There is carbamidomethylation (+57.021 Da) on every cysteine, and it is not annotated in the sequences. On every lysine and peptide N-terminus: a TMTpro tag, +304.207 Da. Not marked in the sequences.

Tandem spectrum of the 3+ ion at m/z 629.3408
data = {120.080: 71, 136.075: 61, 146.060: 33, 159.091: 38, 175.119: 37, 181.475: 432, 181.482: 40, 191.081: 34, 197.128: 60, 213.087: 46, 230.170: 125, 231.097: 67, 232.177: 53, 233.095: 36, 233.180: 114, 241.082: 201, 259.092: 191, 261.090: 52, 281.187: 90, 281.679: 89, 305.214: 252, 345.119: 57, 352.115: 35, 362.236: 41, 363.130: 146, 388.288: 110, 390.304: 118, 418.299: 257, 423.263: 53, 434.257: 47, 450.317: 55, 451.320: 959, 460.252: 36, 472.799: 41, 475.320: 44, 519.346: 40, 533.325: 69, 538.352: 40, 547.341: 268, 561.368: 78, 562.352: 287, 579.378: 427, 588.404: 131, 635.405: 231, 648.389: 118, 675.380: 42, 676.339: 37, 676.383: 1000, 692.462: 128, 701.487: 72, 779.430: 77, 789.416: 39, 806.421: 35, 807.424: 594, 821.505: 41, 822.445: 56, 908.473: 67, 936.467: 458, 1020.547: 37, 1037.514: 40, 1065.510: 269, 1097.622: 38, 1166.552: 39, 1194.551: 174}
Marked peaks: 231.097 is EE-CO internal, 233.095 is EM-CO internal, 241.082 is EE-H2O internal, 259.092 is EE internal, 261.090 is EM internal, 281.679 is y2-NH3²⁺, 305.214 is tag ion, 390.304 is a1, 418.299 is b1, 451.320 is y1, 519.346 is a2, 547.341 is b2, 561.368 is y2-H2O, 562.352 is y2-NH3, 579.378 is y2, 648.389 is a3, 676.383 is b3, 692.462 is y3, 779.430 is a4, 789.416 is b4-H2O, 807.424 is b4, 821.505 is y4, 908.473 is a5, 936.467 is b5, 1037.514 is a6, 1065.510 is b6, 1166.552 is a7, 1194.551 is b7
Best hit: IEEMEEELQK (99%)
PTMs: only the fixed ones
Theoretical neutral mass: 1885.0000 Da
Explained intensity: 70%
Bonds covered: 9 of 9
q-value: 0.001
Source protein: Transport and Golgi organization protein 1 homolog (Mia3, Q8BI84)
Precursor neutral mass: 1885.001 Da

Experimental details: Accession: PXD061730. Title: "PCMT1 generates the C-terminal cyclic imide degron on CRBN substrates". Species in the dataset: Homo sapiens and Mus musculus. Urea lysis, reduction and alkylation, methanol-chloroform precipitation, Lys-C/trypsin digestion, TMTpro 16-plex labelling, high-pH reverse-phase fractionation into 20 pooled fractions, LC-MS/MS on an Orbitrap Eclipse. Peptides were produced with trypsin as the protease. Recorded with HCD fragmentation (instrument: Orbitrap Eclipse).